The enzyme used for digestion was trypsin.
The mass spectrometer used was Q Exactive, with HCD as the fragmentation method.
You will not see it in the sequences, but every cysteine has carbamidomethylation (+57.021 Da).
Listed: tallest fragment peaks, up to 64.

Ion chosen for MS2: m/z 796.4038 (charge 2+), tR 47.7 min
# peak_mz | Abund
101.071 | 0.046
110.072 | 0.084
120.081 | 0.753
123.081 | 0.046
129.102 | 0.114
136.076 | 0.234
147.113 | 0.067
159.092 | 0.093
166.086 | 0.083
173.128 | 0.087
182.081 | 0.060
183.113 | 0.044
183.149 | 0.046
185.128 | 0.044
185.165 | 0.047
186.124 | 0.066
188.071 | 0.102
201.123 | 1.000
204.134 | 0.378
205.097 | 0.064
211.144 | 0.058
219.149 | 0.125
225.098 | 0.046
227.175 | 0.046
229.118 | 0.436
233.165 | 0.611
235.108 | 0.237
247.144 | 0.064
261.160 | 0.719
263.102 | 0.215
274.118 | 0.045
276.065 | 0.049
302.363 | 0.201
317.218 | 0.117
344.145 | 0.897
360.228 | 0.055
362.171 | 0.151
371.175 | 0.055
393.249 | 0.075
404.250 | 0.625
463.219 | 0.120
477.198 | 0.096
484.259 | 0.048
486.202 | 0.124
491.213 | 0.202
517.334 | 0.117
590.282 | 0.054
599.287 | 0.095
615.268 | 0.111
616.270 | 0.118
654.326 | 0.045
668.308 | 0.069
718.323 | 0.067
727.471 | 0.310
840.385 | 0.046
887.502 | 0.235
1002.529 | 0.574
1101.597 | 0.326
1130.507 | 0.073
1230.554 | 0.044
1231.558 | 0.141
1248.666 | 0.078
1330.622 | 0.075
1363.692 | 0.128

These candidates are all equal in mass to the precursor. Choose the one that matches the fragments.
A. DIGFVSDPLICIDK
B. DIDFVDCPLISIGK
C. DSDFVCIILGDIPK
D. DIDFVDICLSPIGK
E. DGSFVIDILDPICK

B, namely DIDFVDCPLISIGK.

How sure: secure, 99%
Explained peaks: y1 = 147.113; y2 = 204.134; y3 = 317.218; y4 = 404.250; y5 = 517.334; y7 = 727.471; y8 = 887.502; y9 = 1002.529; y10 = 1101.597; y11 = 1248.666; y12 = 1363.692; b2 = 229.118; b3 = 344.145; b4 = 491.213; b5 = 590.282; y1-H2O = 129.102; y2-H2O = 186.124; a2 = 201.123; a4 = 463.219; int(PL-CO) = 183.149; int(PL) = 211.144; int(FV-CO) = 219.149; int(LI) = 227.175; int(DF-CO) = 235.108; int(FV) = 247.144; int(DF) = 263.102; int(DC) = 276.065; int(DFV) = 362.171; int(CPL) = 371.175; int(DFVD) = 477.198; int(CPLI) = 484.259; int(DCPL) = 486.202; immonium F = 120.081